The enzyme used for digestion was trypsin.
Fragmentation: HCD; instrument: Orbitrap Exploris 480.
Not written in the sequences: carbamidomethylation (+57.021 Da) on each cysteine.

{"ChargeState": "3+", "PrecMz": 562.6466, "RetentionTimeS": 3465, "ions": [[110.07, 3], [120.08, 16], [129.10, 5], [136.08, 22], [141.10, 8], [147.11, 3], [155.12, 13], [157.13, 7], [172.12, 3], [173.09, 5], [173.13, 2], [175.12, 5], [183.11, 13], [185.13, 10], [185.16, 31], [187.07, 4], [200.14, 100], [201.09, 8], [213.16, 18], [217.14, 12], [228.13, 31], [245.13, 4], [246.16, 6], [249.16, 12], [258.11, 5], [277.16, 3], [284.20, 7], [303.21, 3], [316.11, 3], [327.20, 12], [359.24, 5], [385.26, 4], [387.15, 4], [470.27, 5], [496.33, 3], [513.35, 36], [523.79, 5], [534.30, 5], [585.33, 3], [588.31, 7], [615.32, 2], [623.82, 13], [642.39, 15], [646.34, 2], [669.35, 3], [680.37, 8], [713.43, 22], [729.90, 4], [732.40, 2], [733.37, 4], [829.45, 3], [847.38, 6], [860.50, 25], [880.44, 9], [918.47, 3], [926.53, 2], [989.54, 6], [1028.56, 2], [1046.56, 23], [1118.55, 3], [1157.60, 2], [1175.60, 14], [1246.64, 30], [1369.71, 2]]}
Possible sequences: {"NIVIAEGEFAEPIRK": "99%"}
Formula: C76H124N20O23
Monoisotopic mass: 1684.9148 Da
Mass error: +1.9 ppm
Matched intensity: 74%
Bond coverage: 12 of 14
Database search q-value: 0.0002
Neutral mass: 1684.918 Da
Cleavage: one end was not made by the enzyme
Residues whose order the peaks leave open: N1-I2, P12-I13
Ion assignments: 147.11 y1; 303.21 y2; 513.35 y4; 642.39 y5; 713.43 y6; 860.50 y7; 989.54 y8; 1046.56 y9; 523.79 y9²⁺; 1175.60 y10; 588.31 y10²⁺; 1246.64 y11; 623.82 y11²⁺; 680.37 y12²⁺; 729.90 y13²⁺; 228.13 b2; 327.20 b3; 129.10 y1-H2O; 496.33 y4-NH3; 1028.56 y9-H2O; 1157.60 y10-H2O; 200.14 a2; 157.13 IA-CO internal; 173.09 AE-CO internal; 185.13 IA internal; 185.16 IV-CO internal; 187.07 EG internal; 201.09 AE internal; 213.16 IV internal; 258.11 AEG internal; 284.20 VIA internal; 316.11 EGE internal; 387.15 AEGE internal; 120.08 F immonium